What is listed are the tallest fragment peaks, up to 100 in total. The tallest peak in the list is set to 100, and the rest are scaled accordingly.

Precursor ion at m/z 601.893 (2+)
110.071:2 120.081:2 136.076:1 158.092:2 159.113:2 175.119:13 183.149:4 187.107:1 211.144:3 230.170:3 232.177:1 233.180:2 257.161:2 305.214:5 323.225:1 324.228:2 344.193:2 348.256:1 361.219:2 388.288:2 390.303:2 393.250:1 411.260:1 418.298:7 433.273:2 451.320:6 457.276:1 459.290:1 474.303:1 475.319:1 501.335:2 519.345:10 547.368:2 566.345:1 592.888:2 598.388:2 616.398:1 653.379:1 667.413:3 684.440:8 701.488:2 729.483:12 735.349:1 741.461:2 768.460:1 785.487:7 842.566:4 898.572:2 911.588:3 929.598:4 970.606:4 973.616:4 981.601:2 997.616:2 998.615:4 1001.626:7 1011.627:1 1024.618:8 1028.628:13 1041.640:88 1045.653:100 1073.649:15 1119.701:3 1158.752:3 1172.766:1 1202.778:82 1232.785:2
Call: [TMTpro]-LTPLLSVR (secure)
Matched intensity: 37%
Bond coverage: 7 of 7
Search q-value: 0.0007
Neutral mass: 1201.771 Da
Order not fixed by the main ion series: none
Annotated peaks:
158.092	y1-NH3
175.119	y1
257.161	y2-NH3
305.214	tag ion
344.193	y3-NH3
361.219	y3
390.303	a1
393.250	y7 2+
418.298	b1
457.276	y4-NH3
474.303	y4
501.335	b2-H2O
519.345	b2
592.888	p-H2O 2+
598.388	b3-H2O
616.398	b3
667.413	y6-NH3
684.440	y6
701.488	a4
729.483	b4
768.460	y7-NH3
785.487	y7
842.566	b5
911.588	b6-H2O
929.598	b6
1202.778	p

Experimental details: The sample analysed here came from Rattus norvegicus. Recorded for this sample: material: hippocampus; time: aged (70 weeks old at start); tmt mix: ethanol gavage and water gavage rats; fraction: 22. Digestion of the proteins employed trypsin. MS/MS acquired on Q Exactive HF.